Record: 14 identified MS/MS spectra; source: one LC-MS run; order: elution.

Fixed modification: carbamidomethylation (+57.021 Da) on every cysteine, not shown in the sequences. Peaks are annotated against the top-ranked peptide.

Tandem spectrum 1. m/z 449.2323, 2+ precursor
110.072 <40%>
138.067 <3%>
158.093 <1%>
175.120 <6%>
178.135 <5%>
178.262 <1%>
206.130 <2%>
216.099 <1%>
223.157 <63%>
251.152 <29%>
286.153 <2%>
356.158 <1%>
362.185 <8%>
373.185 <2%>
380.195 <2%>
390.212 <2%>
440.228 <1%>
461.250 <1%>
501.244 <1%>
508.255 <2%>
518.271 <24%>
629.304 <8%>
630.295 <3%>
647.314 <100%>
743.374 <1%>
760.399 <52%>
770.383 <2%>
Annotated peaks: {"110.072": "immonium H", "158.093": "y1-NH3", "175.120": "y1", "216.099": "SQ internal", "223.157": "a2", "251.152": "b2", "286.153": "y2-NH3", "362.185": "b3-H2O", "373.185": "y3-NH3", "380.195": "b3", "390.212": "y3", "440.228": "precursor-H2O++", "461.250": "y4", "501.244": "y5-NH3", "508.255": "b5", "518.271": "y5", "629.304": "y6-H2O", "647.314": "y6", "743.374": "y7-NH3", "760.399": "y7"}
Possible peptides: {"HIEGASQR": "99%"}
Elemental formula: C36H60N14O13
Bond coverage: 6 of 7
Protein: Transporter protein, essential for bacteroid development protein (bacA, Q2K5K8)
Measured neutral mass: 896.450 Da
Stretches of unproven order: S6-Q7

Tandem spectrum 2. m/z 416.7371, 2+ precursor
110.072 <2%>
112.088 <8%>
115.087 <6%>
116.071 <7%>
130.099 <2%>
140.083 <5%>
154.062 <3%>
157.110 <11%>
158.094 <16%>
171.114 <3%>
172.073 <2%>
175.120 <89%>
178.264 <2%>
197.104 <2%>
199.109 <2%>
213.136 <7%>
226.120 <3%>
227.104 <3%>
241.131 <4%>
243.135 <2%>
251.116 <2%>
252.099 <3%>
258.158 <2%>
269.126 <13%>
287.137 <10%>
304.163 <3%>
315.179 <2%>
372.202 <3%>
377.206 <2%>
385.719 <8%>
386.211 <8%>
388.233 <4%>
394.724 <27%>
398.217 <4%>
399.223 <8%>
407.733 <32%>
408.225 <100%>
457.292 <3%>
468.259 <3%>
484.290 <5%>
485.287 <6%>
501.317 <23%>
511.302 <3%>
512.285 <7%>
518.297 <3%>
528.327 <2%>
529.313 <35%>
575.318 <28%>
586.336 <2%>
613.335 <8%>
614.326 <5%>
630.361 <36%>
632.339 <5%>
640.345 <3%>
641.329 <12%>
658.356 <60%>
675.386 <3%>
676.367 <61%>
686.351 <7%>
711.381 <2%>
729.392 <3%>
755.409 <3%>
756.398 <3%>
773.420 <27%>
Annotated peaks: {"112.088": "immonium R-NH3", "157.110": "y1-H2O", "158.094": "y1-NH3", "175.120": "y1", "241.131": "b2-NH3", "243.135": "IE internal", "258.158": "b2", "287.137": "y2-NH3", "304.163": "y2", "315.179": "b3", "398.217": "b4-H2O", "407.733": "precursor-H2O++", "408.225": "precursor-NH3++", "501.317": "a5", "511.302": "b5-H2O", "512.285": "b5-NH3", "518.297": "y4", "529.313": "b5", "575.318": "y5", "630.361": "a6", "640.345": "b6-H2O", "641.329": "b6-NH3", "658.356": "b6", "676.367": "y6"}
Possible peptides: {"RTGTIER": "99%"}
Elemental formula: C33H61N13O12
Bond coverage: 5 of 6
Protein: NADH-quinone oxidoreductase subunit B 1 (nuoB1, Q2K9T4)
Measured neutral mass: 831.460 Da
Stretches of unproven order: T4-I5

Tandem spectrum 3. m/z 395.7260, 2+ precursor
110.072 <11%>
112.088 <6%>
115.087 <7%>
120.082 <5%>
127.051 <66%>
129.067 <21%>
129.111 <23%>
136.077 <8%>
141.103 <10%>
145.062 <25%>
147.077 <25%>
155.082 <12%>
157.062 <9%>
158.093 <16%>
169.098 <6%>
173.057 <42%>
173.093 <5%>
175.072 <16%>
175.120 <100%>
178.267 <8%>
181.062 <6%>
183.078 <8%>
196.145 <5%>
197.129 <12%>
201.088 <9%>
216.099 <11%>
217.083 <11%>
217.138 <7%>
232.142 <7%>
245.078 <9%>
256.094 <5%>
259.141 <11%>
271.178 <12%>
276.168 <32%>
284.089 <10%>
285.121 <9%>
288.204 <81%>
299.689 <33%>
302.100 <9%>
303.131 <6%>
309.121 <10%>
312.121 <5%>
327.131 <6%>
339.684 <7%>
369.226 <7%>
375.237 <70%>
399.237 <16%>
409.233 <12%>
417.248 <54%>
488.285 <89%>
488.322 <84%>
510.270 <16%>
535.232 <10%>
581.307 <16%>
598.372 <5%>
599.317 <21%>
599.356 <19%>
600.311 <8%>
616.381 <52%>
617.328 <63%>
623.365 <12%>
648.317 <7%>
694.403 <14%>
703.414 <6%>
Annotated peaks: {"112.088": "immonium R-NH3", "147.077": "a2", "157.062": "b2-H2O", "158.093": "y1-NH3", "175.072": "b2", "175.120": "y1", "259.141": "y2-NH3", "276.168": "y2", "285.121": "b3-H2O", "299.689": "y5-H2O++", "303.131": "b3", "375.237": "y3", "488.322": "y4", "598.372": "y5-H2O", "599.356": "y5-NH3", "616.381": "y5", "703.414": "y6"}
Possible peptides: {"SSQIVTR": "99%"}
Elemental formula: C32H59N11O12
Bond coverage: 6 of 6
Protein: Hypothetical conserved protein (RHE_CH02340, Q2K7R6)
Measured neutral mass: 789.437 Da
Stretches of unproven order: none
Apparently also in the isolation window: GDEAEIR (2+), giving b2 173.057, y2 288.204, b3 302.100, y3 417.248, y4 488.285, y5 617.328

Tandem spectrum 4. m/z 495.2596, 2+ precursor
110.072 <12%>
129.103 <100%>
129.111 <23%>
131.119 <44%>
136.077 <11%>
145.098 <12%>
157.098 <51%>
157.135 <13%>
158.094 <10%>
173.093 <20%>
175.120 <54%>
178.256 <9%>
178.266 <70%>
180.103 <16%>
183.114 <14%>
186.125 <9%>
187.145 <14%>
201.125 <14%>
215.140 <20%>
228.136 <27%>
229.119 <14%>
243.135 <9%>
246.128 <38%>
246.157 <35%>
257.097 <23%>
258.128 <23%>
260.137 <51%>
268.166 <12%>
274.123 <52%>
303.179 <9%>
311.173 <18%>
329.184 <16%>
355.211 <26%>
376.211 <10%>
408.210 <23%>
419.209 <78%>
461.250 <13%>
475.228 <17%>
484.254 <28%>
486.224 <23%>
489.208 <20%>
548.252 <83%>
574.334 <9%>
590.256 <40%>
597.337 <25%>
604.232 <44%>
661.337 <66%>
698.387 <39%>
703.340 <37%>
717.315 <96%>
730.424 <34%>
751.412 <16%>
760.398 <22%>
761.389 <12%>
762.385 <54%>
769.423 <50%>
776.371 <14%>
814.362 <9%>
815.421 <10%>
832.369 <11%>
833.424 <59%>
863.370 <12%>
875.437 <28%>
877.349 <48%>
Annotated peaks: {"129.103": "a2", "157.098": "b2", "158.094": "y1-NH3", "175.120": "y1", "228.136": "b3", "311.173": "b4-H2O", "329.184": "b4", "355.211": "y3-CH4SO", "408.210": "y7-H2O++", "419.209": "y3", "484.254": "y4-CH4SO", "548.252": "y4", "597.337": "y5-CH4SO", "661.337": "y5", "698.387": "y6-CH4SO", "762.385": "y6", "769.423": "y7-CH4SO", "833.424": "y7"}
Possible peptides: {"GVATIEPM(+15.99)R": "99%"}
Elemental formula: C41H72N12O14S
Bond coverage: 6 of 8
Protein: DNA gyrase subunit A (gyrA, Q2K8E2)
Measured neutral mass: 988.505 Da
Stretches of unproven order: G1-V2, P7-M8

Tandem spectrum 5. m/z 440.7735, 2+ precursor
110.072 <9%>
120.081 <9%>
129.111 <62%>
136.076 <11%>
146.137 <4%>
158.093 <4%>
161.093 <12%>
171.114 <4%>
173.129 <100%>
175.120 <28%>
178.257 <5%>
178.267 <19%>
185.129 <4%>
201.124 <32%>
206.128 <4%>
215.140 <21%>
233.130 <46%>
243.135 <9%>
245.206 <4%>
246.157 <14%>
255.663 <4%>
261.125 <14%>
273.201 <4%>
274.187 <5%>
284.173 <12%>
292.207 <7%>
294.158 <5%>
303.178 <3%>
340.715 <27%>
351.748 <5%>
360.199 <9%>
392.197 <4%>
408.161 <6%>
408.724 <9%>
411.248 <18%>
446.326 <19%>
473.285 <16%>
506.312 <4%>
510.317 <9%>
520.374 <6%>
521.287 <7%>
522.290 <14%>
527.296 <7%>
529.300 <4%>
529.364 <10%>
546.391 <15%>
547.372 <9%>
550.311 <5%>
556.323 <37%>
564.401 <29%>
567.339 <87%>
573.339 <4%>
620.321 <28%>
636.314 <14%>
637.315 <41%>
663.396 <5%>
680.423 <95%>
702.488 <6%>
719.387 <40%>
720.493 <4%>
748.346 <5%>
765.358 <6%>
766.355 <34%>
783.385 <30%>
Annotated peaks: {"110.072": "immonium H", "158.093": "y1-NH3", "173.129": "a2", "175.120": "y1", "201.124": "b2", "255.663": "y4++", "274.187": "y2", "284.173": "y5++", "294.158": "GVH internal", "340.715": "y6++", "411.248": "y3", "510.317": "y4", "550.311": "y5-NH3", "567.339": "y5", "663.396": "y6-NH3", "680.423": "y6"}
Possible peptides: {"SIIGVHVR": "99%"}
Elemental formula: C39H69N13O10
Bond coverage: 6 of 7
Protein: Nodulation protein Z (RHE_PD00285, Q8KLG7)
Measured neutral mass: 879.532 Da
Stretches of unproven order: S1-I2

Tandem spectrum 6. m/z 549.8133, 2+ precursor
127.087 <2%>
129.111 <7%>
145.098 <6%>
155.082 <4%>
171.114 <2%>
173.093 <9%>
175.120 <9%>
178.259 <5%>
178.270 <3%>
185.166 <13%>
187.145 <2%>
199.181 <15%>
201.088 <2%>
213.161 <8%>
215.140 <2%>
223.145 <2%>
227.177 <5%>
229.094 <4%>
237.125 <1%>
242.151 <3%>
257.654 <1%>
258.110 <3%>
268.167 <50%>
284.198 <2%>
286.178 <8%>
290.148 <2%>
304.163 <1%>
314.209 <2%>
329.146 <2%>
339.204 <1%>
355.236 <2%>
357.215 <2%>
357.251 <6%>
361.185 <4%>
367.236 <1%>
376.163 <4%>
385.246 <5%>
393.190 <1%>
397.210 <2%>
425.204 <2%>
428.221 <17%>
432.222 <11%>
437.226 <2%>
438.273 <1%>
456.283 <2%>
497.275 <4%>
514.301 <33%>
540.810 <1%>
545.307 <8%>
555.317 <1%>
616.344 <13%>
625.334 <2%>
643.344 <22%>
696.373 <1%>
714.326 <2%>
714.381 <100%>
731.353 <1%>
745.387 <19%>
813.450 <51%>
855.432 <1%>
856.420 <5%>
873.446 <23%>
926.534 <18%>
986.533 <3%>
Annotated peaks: {"145.098": "a2", "155.082": "b2-H2O", "171.114": "VA internal", "173.093": "b2", "175.120": "y1", "185.166": "LV-CO internal", "187.145": "TL-CO internal", "201.088": "AE internal", "213.161": "LV internal", "215.140": "TL internal", "268.167": "b3-H2O", "284.198": "LVA internal", "286.178": "b3", "304.163": "y2", "314.209": "TLV internal", "357.251": "a4", "367.236": "b4-H2O", "385.246": "b4", "397.210": "VAEP internal", "438.273": "b5-H2O", "456.283": "b5", "497.275": "y4-NH3", "514.301": "y4", "540.810": "precursor-H2O++", "625.334": "y5-H2O", "643.344": "y5", "696.373": "y6-H2O", "714.381": "y6", "813.450": "y7", "926.534": "y8"}
Possible peptides: {"ATLVAEPLER": "99%"}
Elemental formula: C48H83N13O16
Bond coverage: 7 of 9
Protein: DNA-directed RNA polymerase subunit alpha (rpoA, Q2K9J2)
Measured neutral mass: 1097.612 Da
Stretches of unproven order: A1-T2, P7-L8
Apparently also in the isolation window: LLQEALAADR (2+), giving b2 227.177, y2 290.148, b3 355.236, y3 361.185, y4 432.222, y5 545.307, b5 555.317, y6 616.344, y7 745.387, y8 873.446, y9 986.533

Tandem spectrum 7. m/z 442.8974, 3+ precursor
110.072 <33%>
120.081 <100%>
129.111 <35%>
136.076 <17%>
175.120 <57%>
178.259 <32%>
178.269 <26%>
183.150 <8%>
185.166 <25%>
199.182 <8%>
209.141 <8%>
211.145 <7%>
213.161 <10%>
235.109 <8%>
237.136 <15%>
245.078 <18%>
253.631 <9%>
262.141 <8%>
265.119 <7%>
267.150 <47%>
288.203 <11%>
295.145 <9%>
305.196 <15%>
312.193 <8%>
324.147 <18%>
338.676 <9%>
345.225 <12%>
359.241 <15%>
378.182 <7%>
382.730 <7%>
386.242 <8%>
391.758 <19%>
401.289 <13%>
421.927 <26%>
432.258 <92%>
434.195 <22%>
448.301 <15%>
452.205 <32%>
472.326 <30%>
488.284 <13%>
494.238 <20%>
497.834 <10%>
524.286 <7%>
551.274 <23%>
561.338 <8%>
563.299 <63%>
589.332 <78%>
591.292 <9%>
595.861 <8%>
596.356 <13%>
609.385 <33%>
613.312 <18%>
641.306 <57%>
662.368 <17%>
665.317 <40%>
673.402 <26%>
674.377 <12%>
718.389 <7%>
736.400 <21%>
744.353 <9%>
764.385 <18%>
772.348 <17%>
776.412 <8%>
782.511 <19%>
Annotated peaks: {"110.072": "immonium H", "175.120": "y1", "324.147": "b2", "345.225": "y3", "432.258": "y4", "434.195": "b3-H2O", "452.205": "b3", "551.274": "b4", "563.299": "y5", "662.368": "y6", "665.317": "b5", "764.385": "b6", "776.412": "y7"}
Possible peptides: {"HWQVNVMSAVR": "99%"}
Elemental formula: C58H91N19O15S
Bond coverage: 8 of 10
Protein: Probable 3-oxoacyl-[acyl-carrier protein] reductase protein (RHE_CH01048, Q2KBC9)
Measured neutral mass: 1325.670 Da
Stretches of unproven order: H1-W2, A9-V10

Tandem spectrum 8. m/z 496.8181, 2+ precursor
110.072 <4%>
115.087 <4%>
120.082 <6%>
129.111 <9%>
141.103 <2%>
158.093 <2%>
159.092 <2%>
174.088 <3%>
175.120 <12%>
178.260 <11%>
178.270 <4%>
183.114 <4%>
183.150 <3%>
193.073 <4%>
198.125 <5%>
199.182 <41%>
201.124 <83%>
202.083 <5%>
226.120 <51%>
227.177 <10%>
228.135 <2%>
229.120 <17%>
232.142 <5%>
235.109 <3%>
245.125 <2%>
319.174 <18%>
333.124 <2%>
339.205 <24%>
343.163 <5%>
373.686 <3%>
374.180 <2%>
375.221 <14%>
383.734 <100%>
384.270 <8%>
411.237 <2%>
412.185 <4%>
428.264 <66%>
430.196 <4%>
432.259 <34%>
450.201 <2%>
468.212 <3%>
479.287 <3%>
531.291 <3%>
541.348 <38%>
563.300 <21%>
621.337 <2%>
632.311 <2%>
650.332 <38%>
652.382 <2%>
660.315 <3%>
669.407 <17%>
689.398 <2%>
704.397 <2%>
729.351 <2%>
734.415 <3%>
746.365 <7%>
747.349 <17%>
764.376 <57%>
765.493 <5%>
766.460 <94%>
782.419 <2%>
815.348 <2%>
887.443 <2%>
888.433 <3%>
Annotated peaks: {"158.093": "y1-NH3", "175.120": "y1", "198.125": "PQ-CO internal", "199.182": "a2", "226.120": "PQ internal", "227.177": "b2", "232.142": "y2", "339.205": "IPQ internal", "375.221": "y7-NH3++", "383.734": "y7++", "411.237": "y4-NH3", "428.264": "y4", "541.348": "y5", "652.382": "y6-NH3", "669.407": "y6", "766.460": "y7"}
Possible peptides: {"IIPQIPVGR": "99%"}
Elemental formula: C46H81N13O11
Bond coverage: 6 of 8
Protein: Acetoacetyl-CoA reductase protein (phbB, Q2K323)
Measured neutral mass: 991.622 Da
Stretches of unproven order: P6-V7
Apparently also in the isolation window: DLNSMLSGR (2+), giving b2 229.120, y3 319.174, b3 343.163, b4 430.196, y4 432.259, y5 563.300, y6 650.332, y7 764.376

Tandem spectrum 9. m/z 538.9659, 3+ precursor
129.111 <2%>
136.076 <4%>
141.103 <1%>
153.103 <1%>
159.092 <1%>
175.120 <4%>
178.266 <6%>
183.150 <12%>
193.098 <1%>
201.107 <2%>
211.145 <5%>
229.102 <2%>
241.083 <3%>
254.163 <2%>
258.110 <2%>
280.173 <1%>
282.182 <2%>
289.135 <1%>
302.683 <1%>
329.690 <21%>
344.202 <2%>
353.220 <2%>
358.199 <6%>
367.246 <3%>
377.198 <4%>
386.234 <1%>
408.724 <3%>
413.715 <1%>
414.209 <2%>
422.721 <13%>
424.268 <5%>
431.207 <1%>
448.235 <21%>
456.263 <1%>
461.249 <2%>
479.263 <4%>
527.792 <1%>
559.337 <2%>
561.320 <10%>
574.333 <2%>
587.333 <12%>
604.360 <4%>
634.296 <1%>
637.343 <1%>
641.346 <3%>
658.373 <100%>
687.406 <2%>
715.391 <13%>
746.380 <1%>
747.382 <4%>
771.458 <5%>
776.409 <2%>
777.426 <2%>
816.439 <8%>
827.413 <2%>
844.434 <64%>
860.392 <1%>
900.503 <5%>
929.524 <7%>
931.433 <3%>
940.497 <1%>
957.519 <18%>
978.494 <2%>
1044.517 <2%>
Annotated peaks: {"136.076": "immonium Y", "175.120": "y1", "183.150": "PI-CO internal", "211.145": "PI internal", "254.163": "b2", "258.110": "QE internal", "282.182": "PIA internal", "289.135": "y2-NH3", "329.690": "y6++", "353.220": "PIAA internal", "358.199": "b6++", "367.246": "b3", "377.198": "y3", "386.234": "y7++", "413.715": "b7-H2O++", "414.209": "b7-NH3++", "422.721": "b7++", "424.268": "b4", "431.207": "y4-NH3", "448.235": "y4", "479.263": "b8++", "527.792": "b9++", "559.337": "a5", "561.320": "y5", "587.333": "b5", "641.346": "y6-NH3", "658.373": "y6", "715.391": "b6", "771.458": "y7", "816.439": "a7", "827.413": "b7-NH3", "844.434": "b7", "900.503": "y8", "929.524": "a8", "940.497": "b8-NH3", "957.519": "b8"}
Possible peptides: {"RPIGYQELPIAAMR": "99%"}
Elemental formula: C72H119N21O19S
Bond coverage: 11 of 13
Protein: Hypothetical conserved protein (RHE_CH02553, Q2K759)
Measured neutral mass: 1613.876 Da
Stretches of unproven order: R1-P2, A12-M13

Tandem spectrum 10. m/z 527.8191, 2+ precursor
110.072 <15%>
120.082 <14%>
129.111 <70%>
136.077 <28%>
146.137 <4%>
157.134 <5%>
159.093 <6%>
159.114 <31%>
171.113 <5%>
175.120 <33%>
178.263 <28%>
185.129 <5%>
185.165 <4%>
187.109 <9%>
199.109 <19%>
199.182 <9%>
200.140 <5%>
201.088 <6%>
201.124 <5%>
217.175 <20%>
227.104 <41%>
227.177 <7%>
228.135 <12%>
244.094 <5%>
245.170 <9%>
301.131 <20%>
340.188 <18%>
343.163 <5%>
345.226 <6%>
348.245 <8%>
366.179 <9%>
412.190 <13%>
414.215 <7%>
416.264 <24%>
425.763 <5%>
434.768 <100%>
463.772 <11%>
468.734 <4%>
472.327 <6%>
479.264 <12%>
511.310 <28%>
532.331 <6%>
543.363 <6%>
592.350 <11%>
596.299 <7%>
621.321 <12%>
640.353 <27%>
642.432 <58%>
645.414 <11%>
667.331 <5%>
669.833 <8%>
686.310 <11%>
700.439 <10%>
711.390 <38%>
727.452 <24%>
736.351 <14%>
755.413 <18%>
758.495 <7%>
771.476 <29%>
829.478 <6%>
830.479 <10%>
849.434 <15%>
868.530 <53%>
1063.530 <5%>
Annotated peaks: {"159.114": "a2", "175.120": "y1", "187.109": "b2", "340.188": "PEL internal", "345.226": "y3", "416.264": "y4", "425.763": "y8-H2O++", "434.768": "y8++", "642.432": "y6", "771.476": "y7", "868.530": "y8"}
Possible peptides: {"SVPELIAAVR": "99%"}
Elemental formula: C47H83N13O14
Bond coverage: 6 of 9
Protein: Probable D-2-hydroxyacid dehydrogenase protein (RHE_CH00138, Q2KDX3)
Measured neutral mass: 1053.624 Da
Stretches of unproven order: S1-V2, A8-V9

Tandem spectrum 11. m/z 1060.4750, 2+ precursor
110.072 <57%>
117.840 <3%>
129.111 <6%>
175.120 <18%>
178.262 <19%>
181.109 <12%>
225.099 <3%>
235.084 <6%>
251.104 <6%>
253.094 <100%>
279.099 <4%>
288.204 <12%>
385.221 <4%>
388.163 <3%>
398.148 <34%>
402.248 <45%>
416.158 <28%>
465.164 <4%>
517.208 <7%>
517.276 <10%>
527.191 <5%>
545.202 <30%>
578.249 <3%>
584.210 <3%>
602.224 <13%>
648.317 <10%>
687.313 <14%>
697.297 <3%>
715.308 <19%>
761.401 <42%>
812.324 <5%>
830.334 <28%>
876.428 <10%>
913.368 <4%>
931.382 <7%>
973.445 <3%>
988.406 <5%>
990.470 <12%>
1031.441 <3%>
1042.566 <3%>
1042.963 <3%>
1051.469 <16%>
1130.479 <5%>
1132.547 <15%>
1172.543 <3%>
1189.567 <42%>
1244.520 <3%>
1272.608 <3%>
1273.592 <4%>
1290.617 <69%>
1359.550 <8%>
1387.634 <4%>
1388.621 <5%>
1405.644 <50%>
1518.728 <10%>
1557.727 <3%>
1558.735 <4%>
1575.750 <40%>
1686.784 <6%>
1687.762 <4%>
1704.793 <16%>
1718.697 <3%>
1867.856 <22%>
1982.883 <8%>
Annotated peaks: {"110.072": "immonium H", "175.120": "y1", "225.099": "a2", "235.084": "b2-H2O", "251.104": "DY-CO internal", "253.094": "b2", "279.099": "DY internal", "288.204": "y2", "385.221": "y3-NH3", "388.163": "a3", "398.148": "b3-H2O", "402.248": "y3", "416.158": "b3", "465.164": "DYEG internal", "517.208": "a4", "517.276": "y4", "527.191": "b4-H2O", "545.202": "b4", "584.210": "b5-H2O", "602.224": "b5", "648.317": "y5", "687.313": "a6", "697.297": "b6-H2O", "715.308": "b6", "761.401": "y6", "812.324": "b7-H2O", "830.334": "b7", "876.428": "y7", "913.368": "b8-H2O", "931.382": "b8", "973.445": "y8-NH3", "988.406": "b9", "990.470": "y8", "1051.469": "precursor-H2O++", "1130.479": "b11", "1132.547": "y10", "1172.543": "y11-NH3", "1189.567": "y11", "1244.520": "b12", "1272.608": "y12-H2O", "1273.592": "y12-NH3", "1290.617": "y12", "1359.550": "b13", "1387.634": "y13-H2O", "1388.621": "y13-NH3", "1405.644": "y13", "1518.728": "y14", "1557.727": "y15-H2O", "1558.735": "y15-NH3", "1575.750": "y15", "1686.784": "y16-H2O", "1687.762": "y16-NH3", "1704.793": "y16", "1718.697": "b16", "1867.856": "y17", "1982.883": "y18"}
Possible peptides: {"HDYEGLDTGAANDLMDNLR": "99%"}
Elemental formula: C87H134N26O34S
Bond coverage: 17 of 18
Protein: phosphoglucomutase (alpha-D-glucose-1,6-bisphosphate-dependent) (pgm, Q2K484)
Measured neutral mass: 2118.935 Da
Stretches of unproven order: none

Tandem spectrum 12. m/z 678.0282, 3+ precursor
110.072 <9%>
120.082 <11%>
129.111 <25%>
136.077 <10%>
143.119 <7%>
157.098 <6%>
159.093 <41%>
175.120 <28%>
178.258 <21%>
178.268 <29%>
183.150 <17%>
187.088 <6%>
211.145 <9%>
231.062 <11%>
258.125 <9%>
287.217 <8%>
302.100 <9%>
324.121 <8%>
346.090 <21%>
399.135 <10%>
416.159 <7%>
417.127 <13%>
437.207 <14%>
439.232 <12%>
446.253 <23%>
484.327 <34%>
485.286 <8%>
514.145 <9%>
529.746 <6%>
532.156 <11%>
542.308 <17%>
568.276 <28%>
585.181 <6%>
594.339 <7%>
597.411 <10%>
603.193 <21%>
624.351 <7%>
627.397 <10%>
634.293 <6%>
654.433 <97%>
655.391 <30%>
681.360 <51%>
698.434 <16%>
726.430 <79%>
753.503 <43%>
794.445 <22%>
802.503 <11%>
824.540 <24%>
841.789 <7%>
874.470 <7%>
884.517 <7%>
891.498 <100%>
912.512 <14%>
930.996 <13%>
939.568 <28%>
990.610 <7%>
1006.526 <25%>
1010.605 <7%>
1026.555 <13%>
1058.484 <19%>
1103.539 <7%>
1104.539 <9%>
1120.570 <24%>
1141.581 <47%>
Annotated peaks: {"136.077": "immonium Y", "159.093": "immonium W", "175.120": "y1", "183.150": "PI-CO internal", "211.145": "PI internal", "258.125": "AW internal", "416.159": "WND internal", "439.232": "y3", "446.253": "y7++", "485.286": "b4", "542.308": "b5", "568.276": "y4", "627.397": "a6", "655.391": "b6", "681.360": "y5", "698.434": "a7", "726.430": "b7", "794.445": "y6", "874.470": "y7-NH3", "884.517": "a8", "891.498": "y7", "912.512": "b8", "1006.526": "y8", "1026.555": "b9", "1103.539": "y9-NH3", "1104.539": "y9-NH3 13C", "1120.570": "y9", "1141.581": "b10"}
Possible peptides: {"RSLQGLAWNDPIIETYR": "99%"}
Elemental formula: C91H142N26O27
Bond coverage: 12 of 16
Protein: Monophenol monooxygenase protein (RHE_PD00076, Q8KIL0)
Measured neutral mass: 2031.063 Da
Stretches of unproven order: R1-Q4, T15-Y16
Apparently also in the isolation window: DDDADAVGLPVIR (2+), giving b2 231.062, b3 346.090, b4 417.127, y4 484.327, b5 532.156, y5 597.411, b6 603.193, y6 654.433, y7 753.503, y8 824.540, y9 939.568, y10 1010.605

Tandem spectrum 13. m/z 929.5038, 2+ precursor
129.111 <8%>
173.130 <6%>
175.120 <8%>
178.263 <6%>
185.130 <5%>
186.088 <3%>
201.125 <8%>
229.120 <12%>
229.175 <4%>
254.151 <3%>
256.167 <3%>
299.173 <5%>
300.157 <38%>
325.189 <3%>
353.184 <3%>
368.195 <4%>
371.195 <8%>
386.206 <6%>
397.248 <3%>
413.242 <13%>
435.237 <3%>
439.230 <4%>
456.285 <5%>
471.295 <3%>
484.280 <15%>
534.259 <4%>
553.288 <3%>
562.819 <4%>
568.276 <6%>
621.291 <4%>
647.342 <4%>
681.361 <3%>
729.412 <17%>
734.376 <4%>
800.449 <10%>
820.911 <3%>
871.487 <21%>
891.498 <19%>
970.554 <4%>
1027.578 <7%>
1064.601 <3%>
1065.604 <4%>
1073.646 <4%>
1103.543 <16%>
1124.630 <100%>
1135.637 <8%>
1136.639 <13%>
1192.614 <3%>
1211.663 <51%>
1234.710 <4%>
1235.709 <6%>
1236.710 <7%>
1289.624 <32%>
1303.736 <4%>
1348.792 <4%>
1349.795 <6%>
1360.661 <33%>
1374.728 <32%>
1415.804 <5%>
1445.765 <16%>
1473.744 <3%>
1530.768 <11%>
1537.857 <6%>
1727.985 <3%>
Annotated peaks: {"175.120": "y1", "185.130": "LA internal", "201.125": "a2", "229.120": "b2", "254.151": "PGV internal", "256.167": "ALA internal", "299.173": "GVAA internal", "300.157": "b3", "325.189": "PGVA internal", "413.242": "b4", "456.285": "a5", "484.280": "b5", "562.819": "y11++", "647.342": "b6", "729.412": "y6", "734.376": "b7", "800.449": "y7", "871.487": "y8", "970.554": "y9", "1027.578": "y10", "1124.630": "y11", "1211.663": "y12", "1374.728": "y13", "1445.765": "y14"}
Possible peptides: {"DLALAYSPGVAAPCLAIR": "99%"}
Elemental formula: C83H136N22O24S
Bond coverage: 12 of 17
Protein: Malate dehydrogenase (Oxaloacetate decarboxylating) (NADP+) protein (dme, Q2K7Q1)
Measured neutral mass: 1856.993 Da
Stretches of unproven order: D1-L2, P13-I17

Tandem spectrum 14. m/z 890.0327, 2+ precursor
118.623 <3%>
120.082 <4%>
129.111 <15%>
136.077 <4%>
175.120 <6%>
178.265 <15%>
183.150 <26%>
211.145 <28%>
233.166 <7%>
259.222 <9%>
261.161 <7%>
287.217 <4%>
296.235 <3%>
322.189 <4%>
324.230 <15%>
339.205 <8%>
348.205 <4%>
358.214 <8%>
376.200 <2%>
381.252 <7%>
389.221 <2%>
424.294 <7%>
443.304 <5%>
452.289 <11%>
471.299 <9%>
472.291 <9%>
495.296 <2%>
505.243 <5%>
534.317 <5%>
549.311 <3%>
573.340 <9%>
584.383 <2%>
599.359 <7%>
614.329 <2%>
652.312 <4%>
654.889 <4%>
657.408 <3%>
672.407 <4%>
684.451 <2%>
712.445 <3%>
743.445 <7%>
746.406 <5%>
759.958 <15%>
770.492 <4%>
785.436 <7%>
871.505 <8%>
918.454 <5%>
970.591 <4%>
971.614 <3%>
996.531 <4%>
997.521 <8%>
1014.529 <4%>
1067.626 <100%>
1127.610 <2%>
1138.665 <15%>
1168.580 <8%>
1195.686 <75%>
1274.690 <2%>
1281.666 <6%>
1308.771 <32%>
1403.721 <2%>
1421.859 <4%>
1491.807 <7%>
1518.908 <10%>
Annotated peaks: {"120.082": "immonium F", "175.120": "y1", "183.150": "LP-CO internal", "211.145": "LP internal", "233.166": "a2", "261.161": "b2", "324.230": "LPI internal", "339.205": "IGAP internal", "358.214": "b3", "381.252": "PIIG internal", "443.304": "a4", "452.289": "PIIGA internal", "471.299": "b4", "472.291": "y4", "495.296": "PVQAV internal", "534.317": "y10++", "573.340": "y5", "584.383": "b5", "654.889": "y13++", "672.407": "y6", "684.451": "a7", "712.445": "b7", "743.445": "y7", "759.958": "y15++", "871.505": "y8", "1067.626": "y10", "1138.665": "y11", "1195.686": "y12", "1308.771": "y13", "1421.859": "y14", "1518.908": "y15"}
Possible peptides: {"FLPIIGAPVQAVTPLSR": "99%"}
Elemental formula: C84H139N21O21
Bond coverage: 12 of 16
Protein: Hypothetical conserved protein (RHE_CH03022, Q2K5U7)
Measured neutral mass: 1778.051 Da
Stretches of unproven order: F1-L2, P8-V9, P14-S16

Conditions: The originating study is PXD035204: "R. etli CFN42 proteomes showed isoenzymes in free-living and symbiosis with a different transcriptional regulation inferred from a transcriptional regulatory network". The analysed material came from Rhizobium etli CFN 42. Peptides were generated by digestion with trypsin. Run on LTQ, fragmented with HCD.